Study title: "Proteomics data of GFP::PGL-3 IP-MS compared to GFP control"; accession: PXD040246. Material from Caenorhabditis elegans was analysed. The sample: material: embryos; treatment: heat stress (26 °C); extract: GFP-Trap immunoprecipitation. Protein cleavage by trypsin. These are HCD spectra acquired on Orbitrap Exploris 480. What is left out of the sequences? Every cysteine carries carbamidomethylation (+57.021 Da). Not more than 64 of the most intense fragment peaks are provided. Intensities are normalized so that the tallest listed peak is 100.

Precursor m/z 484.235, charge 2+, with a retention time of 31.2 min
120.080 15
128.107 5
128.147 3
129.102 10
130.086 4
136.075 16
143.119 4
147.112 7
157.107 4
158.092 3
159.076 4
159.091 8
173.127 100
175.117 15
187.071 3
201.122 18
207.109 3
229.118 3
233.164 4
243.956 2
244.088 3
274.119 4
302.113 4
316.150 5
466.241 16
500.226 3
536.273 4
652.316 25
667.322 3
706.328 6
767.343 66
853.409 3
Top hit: SIDWYQR
Estimated probability: 90%
Elemental formula: C44H62N12O13 | Theoretical neutral mass: 966.4559 Da | Backbone bonds with an ion: 4 of 6 | Protein match: Eukaryotic elongation factor 2 kinase (efk-1, O01991) | Species: Caenorhabditis elegans | Measured neutral mass: 966.455 Da | Order taken from the database: S1-I2, Y5-Q6
Ions assigned:
136.08  imm(Y)
157.11  y1-H2O
158.09  y1-NH3
159.09  imm(W)
173.13  a2
175.12  y1
201.12  b2
229.12  int ID
274.12  int DW-CO
302.11  int DW
316.15  b3
466.24  y3
652.32  y4
767.34  y5